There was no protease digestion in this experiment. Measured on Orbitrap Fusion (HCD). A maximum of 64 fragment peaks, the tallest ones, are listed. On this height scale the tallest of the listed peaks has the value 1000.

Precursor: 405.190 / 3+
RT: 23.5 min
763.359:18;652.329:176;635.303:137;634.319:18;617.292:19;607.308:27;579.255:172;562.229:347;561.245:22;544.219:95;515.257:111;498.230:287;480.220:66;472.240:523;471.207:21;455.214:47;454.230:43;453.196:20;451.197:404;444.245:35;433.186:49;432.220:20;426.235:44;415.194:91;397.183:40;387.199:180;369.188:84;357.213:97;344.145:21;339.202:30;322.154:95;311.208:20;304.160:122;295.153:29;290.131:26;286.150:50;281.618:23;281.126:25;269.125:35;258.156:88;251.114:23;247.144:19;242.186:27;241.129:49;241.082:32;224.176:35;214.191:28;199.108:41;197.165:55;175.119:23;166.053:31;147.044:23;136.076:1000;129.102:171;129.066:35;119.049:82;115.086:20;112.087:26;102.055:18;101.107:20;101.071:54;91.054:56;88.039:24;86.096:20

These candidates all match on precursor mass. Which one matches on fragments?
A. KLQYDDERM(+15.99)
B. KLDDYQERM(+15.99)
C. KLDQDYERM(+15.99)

Best fit: B

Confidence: 0.99
Interpreted peaks:
86.096  L/I immonium
88.039  D immonium
101.071  Q immonium
101.107  a1
102.055  E immonium
112.087  R-NH3 immonium
136.076  Y immonium
166.053  y1
214.191  a2
224.176  b2-H2O
242.186  b2
258.156  y2-CH4SO
281.126  y4-H2O++
281.618  y4-NH3++
286.150  internal ER
290.131  y4++
322.154  y2
339.202  b3-H2O
344.145  internal LDD
357.213  b3
387.199  y3-CH4SO
433.186  y3-H2O
444.245  a4
451.197  y3
454.230  b4-H2O
455.214  b4-NH3
472.240  b4
515.257  y4-CH4SO
561.245  y4-H2O
562.229  y4-NH3
579.255  y4
607.308  a5
617.292  b5-H2O
635.303  b5
763.359  b6